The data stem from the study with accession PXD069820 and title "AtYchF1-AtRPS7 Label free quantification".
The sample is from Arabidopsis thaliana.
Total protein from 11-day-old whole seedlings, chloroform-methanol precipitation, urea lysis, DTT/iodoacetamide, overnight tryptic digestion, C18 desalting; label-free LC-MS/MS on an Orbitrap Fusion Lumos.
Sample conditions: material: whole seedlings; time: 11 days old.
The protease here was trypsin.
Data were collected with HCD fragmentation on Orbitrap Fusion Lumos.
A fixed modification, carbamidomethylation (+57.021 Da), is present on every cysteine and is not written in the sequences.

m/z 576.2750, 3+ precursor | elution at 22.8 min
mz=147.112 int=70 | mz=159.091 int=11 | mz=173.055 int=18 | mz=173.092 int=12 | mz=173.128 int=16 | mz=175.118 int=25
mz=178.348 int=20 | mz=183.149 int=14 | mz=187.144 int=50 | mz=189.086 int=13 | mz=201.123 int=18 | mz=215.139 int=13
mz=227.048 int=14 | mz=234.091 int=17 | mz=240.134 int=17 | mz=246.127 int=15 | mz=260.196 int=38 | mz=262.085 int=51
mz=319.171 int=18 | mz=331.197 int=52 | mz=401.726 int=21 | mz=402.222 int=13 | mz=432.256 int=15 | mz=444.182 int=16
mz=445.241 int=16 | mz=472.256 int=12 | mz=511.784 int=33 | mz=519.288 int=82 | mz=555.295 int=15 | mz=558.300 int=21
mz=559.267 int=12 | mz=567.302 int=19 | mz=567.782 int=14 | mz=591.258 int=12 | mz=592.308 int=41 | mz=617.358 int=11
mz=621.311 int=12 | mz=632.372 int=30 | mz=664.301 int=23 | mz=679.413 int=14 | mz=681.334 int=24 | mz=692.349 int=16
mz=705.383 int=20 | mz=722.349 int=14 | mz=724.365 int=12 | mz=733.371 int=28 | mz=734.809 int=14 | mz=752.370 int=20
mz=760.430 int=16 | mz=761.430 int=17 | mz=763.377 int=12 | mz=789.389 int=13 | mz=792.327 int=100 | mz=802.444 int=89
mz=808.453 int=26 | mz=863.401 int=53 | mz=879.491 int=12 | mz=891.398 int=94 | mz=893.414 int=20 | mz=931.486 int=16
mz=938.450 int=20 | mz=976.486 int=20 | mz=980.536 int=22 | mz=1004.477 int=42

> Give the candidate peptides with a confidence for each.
{"TCYDQKEPIFNPSK": "99%"}

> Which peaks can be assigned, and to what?
y1	147.11
a2	234.09
b2	262.09
y3	331.20
y7 2+	401.73
y4	445.24
int PIFN	472.26
y5	592.31
y12-H2O 2+	724.37
y12 2+	733.37
y7	802.44
y8	931.49
Probably co-isolated: ESVDKNYQQISLSGR (3+, m/z 575.29): y1 175.12, y3 319.17, y4 432.26, y5 519.29, b5 559.27, y6 632.37, y7 760.43